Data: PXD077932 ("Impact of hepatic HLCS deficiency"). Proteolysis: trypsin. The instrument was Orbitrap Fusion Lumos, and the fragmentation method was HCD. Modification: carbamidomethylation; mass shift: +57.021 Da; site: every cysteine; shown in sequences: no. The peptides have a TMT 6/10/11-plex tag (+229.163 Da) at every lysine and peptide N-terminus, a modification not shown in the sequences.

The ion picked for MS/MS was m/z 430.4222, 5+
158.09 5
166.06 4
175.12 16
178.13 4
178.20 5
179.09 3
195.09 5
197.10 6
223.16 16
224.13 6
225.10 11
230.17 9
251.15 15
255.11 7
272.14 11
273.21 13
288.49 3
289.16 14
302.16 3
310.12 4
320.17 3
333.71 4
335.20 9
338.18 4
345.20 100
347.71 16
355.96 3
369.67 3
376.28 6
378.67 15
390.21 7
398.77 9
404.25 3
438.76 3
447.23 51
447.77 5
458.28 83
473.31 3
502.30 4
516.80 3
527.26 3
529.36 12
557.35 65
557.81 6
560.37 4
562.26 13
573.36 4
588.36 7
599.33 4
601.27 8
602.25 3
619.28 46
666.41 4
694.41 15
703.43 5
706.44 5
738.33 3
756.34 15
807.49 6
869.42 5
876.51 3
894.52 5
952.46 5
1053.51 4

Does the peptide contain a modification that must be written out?
Yep: oxidation on M9.

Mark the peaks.
y1 at 175.12, y2 at 289.16, y3 at 390.21, y4 at 447.23, y5 at 562.26, y6 at 619.28, y7 at 756.34, y7^2 at 378.67, y8 at 869.42, b1 at 345.20, b2 at 458.28, b3 at 557.35, b4 at 694.41, b4^2 at 347.71, b5 at 807.49, b5^2 at 404.25, b6 at 894.52, b6^2 at 447.77, y1-17 at 158.09, y2-17 at 272.14, y6-18 at 601.27, y6-17 at 602.25, y7-18 at 738.33, y7-18^2 at 369.67, y9-64 at 952.46, y10-64 at 1053.51, b6-18 at 876.51, b6-18^2 at 438.76, b8-18^2 at 557.81, a3 at 529.36, a4 at 666.41, internal HG at 195.09, internal SH-28 at 197.10, internal HL-28 at 223.16, internal SH at 225.10, internal HL at 251.15, internal HGD at 310.12, internal HLS-18 at 320.17, internal HLS at 338.18, intact tag at 230.17

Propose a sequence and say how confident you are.
DLVHLSHTM(ox)LHGDGTNR [very high, 99%]

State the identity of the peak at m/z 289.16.
It is y2 at m/z 289.16: the last 2 residues (NR), charge 1+.

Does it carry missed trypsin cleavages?
None were missed.